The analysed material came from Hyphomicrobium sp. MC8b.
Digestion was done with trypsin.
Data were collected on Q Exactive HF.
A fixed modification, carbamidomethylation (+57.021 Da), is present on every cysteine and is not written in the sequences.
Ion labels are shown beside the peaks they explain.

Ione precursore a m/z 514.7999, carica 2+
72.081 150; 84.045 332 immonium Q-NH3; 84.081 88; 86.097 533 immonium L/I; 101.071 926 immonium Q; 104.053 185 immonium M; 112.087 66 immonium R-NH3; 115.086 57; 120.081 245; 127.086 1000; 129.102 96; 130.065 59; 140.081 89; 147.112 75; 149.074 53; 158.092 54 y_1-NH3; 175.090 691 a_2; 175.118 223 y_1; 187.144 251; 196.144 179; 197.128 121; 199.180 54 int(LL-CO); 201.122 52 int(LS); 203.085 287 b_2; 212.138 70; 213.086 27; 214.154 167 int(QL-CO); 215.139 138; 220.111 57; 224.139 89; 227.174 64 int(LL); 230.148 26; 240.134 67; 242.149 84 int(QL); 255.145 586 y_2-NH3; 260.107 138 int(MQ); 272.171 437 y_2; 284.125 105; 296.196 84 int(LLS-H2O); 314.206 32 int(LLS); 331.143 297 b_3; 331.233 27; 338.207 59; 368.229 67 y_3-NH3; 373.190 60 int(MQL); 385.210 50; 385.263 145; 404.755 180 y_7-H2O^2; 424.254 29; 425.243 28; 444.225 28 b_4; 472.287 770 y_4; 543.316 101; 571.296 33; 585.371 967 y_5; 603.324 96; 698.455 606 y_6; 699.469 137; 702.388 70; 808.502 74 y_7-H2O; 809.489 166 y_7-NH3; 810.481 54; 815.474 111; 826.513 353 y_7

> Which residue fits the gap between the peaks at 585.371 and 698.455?
The step is 113.084; leucine or isoleucine (L/I) has residue mass 113.084 and matches it.

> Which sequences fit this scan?
* AMQLLSLPR | confident, 99%

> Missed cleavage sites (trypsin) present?
It has none.